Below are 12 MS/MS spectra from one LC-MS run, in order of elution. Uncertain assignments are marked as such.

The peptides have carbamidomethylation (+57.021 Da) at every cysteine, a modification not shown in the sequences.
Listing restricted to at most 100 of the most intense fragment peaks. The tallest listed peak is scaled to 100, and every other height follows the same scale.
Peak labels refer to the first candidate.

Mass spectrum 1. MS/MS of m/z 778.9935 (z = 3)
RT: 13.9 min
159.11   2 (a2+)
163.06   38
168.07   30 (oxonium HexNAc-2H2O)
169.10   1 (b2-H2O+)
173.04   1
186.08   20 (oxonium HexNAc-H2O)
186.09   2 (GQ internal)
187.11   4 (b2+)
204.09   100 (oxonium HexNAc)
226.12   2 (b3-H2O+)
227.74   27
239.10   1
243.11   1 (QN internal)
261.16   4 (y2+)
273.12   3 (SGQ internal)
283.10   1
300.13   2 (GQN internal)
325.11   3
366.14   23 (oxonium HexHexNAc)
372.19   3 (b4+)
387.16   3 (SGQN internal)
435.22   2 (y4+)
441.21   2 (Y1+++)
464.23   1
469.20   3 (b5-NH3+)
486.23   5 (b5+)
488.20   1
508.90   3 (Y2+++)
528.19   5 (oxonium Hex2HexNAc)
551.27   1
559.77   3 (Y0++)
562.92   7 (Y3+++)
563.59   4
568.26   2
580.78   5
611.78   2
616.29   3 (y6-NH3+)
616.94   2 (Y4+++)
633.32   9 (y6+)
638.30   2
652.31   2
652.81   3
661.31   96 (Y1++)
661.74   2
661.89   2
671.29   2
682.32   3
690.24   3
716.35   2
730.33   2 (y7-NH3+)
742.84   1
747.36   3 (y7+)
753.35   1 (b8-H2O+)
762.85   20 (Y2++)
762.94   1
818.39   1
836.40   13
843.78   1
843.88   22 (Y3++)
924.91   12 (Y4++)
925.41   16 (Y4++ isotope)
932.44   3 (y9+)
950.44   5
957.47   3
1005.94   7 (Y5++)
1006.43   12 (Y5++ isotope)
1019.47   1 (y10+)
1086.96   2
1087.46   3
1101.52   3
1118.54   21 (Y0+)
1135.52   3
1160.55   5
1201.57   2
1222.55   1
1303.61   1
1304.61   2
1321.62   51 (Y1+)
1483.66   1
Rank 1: VSGQNPTSSN[Glycan:HexNAc2Hex5]K, probability 90%
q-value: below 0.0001

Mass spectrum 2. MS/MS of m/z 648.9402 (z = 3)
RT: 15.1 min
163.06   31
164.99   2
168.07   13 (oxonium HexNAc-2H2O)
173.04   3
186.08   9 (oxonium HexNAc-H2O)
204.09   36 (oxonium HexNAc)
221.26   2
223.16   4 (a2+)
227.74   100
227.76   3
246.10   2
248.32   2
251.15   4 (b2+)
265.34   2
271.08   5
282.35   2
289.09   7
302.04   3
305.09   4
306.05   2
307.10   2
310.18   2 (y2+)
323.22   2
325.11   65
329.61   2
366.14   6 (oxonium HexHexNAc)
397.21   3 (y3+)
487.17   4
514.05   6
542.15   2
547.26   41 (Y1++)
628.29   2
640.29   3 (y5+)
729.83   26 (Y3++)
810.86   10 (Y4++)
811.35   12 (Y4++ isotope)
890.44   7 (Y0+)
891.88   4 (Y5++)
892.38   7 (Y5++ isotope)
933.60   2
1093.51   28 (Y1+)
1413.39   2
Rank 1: HIN[Glycan:HexNAc2Hex4]ESYK, probability 90%
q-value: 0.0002

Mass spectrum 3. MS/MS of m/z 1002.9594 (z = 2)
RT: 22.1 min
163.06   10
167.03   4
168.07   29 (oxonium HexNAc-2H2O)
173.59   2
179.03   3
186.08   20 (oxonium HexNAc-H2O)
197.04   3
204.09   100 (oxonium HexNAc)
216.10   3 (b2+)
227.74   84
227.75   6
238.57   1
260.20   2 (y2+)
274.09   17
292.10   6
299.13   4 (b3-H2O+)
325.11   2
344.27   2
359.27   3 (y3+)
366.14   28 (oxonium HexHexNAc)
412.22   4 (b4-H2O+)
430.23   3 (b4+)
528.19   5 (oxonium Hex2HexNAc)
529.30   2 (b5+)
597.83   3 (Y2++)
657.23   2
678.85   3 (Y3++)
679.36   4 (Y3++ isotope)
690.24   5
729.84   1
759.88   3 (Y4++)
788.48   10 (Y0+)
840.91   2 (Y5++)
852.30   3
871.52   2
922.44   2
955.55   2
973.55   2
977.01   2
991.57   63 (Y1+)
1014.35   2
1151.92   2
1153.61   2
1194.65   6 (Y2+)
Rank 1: NTTIVLK plus an N-glycan near 1216 Da; its composition is open, probability 90%

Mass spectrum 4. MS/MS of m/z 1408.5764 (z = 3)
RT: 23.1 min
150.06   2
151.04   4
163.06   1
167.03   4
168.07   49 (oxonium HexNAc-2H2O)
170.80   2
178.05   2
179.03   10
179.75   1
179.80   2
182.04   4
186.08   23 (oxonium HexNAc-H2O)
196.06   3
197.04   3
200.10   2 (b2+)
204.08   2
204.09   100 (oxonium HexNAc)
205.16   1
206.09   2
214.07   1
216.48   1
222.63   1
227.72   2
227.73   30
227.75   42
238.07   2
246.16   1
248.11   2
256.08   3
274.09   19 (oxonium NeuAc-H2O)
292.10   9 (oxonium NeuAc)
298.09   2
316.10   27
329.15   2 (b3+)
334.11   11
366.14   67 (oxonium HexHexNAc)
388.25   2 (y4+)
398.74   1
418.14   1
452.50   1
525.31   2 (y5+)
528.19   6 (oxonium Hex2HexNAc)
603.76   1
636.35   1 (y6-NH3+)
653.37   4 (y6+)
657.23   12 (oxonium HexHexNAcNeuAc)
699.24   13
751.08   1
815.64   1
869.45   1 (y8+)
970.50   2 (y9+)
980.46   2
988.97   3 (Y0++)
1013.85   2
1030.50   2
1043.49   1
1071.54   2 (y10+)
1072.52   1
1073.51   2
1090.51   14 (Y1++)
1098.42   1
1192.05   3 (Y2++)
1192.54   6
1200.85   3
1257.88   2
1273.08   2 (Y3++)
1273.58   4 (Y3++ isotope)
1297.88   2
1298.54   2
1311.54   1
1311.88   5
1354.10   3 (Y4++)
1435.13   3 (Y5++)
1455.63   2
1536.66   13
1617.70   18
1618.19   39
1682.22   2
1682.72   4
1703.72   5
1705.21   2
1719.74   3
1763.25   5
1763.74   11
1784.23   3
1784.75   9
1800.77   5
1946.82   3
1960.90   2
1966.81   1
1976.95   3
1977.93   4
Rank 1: AQEAGYTN[Glycan:HexNAc5Hex4NeuAc2]ATTTDQHGLAK selected as M+1, probability 90%
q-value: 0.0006

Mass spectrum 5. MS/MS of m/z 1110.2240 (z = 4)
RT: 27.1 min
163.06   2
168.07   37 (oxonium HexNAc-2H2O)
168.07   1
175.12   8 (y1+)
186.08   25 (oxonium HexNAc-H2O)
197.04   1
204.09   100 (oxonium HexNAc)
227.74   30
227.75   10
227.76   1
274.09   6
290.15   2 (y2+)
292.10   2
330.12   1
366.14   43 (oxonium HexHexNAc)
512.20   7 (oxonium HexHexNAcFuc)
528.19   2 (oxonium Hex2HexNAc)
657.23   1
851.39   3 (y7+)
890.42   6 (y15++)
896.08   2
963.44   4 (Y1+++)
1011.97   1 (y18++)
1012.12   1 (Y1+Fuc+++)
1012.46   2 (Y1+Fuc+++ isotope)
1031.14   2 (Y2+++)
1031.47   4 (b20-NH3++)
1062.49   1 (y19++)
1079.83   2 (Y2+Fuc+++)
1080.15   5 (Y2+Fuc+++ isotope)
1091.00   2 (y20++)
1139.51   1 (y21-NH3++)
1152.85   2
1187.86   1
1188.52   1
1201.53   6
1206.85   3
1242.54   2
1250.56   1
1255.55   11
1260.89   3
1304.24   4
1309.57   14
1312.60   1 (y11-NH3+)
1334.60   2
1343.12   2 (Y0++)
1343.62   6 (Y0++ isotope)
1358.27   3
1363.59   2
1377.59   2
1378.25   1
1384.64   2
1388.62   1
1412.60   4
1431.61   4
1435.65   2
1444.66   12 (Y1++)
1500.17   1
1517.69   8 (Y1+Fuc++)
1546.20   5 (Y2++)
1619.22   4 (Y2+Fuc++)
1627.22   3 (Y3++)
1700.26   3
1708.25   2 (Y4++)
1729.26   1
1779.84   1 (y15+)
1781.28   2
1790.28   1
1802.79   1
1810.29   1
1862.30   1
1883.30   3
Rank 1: IGGYNGTAGDSLSYHQGRPFSTEDR carrying about 1753 Da of N-glycan of unsettled composition, probability 90%

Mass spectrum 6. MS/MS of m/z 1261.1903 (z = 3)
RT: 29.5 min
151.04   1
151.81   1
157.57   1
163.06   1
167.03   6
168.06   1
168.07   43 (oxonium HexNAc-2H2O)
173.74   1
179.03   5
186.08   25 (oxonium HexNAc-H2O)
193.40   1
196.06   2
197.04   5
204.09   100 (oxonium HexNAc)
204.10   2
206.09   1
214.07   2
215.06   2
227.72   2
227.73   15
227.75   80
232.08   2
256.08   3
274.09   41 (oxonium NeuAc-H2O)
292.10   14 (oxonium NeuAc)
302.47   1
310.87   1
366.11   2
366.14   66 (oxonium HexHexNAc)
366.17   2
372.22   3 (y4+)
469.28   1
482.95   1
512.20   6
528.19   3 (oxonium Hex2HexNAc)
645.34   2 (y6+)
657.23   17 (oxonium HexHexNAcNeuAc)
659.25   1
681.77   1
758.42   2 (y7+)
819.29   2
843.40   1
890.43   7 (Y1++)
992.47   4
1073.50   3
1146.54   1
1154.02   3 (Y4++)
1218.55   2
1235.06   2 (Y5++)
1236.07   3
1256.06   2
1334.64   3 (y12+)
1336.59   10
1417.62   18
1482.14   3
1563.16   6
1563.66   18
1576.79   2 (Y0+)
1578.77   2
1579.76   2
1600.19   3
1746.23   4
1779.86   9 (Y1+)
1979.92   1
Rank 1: KNSTLCDLCIGPAK with an N-glycan of about 2205 Da, composition not settled, probability 90%

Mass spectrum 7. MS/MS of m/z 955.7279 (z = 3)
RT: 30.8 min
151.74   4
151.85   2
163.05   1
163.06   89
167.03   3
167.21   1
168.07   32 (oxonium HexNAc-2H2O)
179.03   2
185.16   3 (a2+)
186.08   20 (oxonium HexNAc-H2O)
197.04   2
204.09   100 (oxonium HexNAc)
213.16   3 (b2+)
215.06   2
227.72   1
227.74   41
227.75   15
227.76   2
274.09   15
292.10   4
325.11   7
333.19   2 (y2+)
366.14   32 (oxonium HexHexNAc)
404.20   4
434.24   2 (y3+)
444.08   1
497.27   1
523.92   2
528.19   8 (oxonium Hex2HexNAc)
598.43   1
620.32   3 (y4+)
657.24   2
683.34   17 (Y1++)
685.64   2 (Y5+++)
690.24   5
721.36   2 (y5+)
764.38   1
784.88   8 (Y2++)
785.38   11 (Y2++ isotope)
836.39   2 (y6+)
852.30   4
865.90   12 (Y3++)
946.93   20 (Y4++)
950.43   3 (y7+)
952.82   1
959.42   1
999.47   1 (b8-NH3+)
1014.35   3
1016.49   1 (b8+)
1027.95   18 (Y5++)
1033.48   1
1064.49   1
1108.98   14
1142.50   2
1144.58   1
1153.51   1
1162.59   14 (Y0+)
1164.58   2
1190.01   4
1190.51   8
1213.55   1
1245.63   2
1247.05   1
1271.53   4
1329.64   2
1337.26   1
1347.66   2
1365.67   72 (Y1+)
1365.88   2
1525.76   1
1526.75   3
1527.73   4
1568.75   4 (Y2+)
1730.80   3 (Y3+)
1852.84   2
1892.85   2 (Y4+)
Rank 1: VINDTWTWK, glycosylated (about 1703 Da of glycan, composition uncertain), probability 90%

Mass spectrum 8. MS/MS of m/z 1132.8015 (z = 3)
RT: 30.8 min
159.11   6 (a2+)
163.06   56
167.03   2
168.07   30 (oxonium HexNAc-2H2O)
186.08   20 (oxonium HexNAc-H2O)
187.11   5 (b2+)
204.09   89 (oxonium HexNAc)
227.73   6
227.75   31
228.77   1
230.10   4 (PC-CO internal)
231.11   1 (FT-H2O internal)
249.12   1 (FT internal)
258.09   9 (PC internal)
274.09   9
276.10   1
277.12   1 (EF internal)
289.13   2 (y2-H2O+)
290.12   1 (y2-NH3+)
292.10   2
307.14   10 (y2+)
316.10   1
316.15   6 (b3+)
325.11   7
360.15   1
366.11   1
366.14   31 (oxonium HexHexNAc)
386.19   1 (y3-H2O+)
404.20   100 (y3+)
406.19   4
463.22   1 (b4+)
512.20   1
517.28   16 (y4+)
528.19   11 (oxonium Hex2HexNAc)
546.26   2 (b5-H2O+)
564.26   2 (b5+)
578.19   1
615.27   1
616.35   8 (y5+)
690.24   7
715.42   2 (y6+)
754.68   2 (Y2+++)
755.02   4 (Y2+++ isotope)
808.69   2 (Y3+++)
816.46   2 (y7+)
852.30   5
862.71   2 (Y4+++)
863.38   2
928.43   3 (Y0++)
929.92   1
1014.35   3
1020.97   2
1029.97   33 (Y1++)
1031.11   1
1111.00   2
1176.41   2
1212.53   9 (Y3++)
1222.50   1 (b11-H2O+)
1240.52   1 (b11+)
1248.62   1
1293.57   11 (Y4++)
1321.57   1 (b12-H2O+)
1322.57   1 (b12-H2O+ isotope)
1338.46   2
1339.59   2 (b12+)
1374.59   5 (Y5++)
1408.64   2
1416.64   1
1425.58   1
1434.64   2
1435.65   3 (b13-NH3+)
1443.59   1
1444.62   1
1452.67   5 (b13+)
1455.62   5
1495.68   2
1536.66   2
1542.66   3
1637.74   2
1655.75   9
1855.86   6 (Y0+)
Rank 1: SVEFTSCNDTVVIPCK, glycosylated (about 1541 Da of glycan, composition uncertain), probability 90%

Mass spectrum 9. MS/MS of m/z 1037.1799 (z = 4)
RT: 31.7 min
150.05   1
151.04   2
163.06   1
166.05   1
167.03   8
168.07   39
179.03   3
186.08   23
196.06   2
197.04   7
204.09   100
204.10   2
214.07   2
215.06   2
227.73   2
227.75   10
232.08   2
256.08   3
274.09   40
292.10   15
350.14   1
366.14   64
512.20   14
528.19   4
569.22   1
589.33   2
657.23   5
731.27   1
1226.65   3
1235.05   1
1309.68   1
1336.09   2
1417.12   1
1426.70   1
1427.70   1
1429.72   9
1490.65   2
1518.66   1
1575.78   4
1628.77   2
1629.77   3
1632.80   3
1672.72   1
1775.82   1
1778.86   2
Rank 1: not identified

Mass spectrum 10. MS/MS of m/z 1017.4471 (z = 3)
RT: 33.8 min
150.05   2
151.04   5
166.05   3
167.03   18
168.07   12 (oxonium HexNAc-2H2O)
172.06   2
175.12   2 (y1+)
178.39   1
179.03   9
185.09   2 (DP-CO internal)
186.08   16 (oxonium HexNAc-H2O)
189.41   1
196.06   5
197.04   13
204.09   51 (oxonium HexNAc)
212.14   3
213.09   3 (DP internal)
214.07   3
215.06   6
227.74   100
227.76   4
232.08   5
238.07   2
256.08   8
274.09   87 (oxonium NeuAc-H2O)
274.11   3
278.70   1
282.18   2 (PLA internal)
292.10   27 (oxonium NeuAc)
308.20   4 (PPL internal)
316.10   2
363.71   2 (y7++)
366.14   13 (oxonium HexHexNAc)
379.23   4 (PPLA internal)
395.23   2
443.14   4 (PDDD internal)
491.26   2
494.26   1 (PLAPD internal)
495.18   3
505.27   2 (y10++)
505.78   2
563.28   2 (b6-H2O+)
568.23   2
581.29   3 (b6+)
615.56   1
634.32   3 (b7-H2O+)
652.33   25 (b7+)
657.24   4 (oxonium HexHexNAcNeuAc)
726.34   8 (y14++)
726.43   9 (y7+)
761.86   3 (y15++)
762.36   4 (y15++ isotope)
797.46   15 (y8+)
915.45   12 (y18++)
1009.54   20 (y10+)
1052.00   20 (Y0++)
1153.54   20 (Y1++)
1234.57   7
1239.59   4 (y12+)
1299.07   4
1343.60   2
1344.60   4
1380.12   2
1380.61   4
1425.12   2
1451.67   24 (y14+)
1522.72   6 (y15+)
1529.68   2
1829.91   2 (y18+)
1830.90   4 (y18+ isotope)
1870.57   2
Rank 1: AS[Glycan:O-HexNAc1Hex1NeuAc2]DPPLAPDDDPDAPAAQLAR, probability 90%
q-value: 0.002

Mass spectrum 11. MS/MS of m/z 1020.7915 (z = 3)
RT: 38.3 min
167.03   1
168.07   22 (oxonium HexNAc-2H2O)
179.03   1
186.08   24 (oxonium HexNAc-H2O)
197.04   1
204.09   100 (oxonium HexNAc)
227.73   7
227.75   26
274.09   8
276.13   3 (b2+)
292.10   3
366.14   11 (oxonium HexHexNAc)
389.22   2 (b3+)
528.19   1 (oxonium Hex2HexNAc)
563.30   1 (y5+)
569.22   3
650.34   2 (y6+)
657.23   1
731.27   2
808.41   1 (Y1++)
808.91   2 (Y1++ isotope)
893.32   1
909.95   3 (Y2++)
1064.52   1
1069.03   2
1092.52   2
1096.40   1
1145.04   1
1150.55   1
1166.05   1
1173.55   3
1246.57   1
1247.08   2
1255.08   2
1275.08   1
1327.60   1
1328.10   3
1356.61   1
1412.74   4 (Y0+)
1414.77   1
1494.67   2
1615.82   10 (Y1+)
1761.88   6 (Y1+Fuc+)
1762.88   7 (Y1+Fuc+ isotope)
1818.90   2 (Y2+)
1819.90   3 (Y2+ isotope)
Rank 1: FQLLNFSSSELK carrying about 1648 Da of N-glycan of unsettled composition, probability 90%

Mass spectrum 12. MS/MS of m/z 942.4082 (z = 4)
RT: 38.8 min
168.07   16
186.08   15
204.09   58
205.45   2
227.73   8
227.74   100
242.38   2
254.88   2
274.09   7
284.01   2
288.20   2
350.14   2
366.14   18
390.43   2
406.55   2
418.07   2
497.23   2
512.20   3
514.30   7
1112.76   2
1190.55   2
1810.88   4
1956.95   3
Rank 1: not identified

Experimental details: The proteins had been digested by trypsin. The technique used to fragment the peptides was HCD.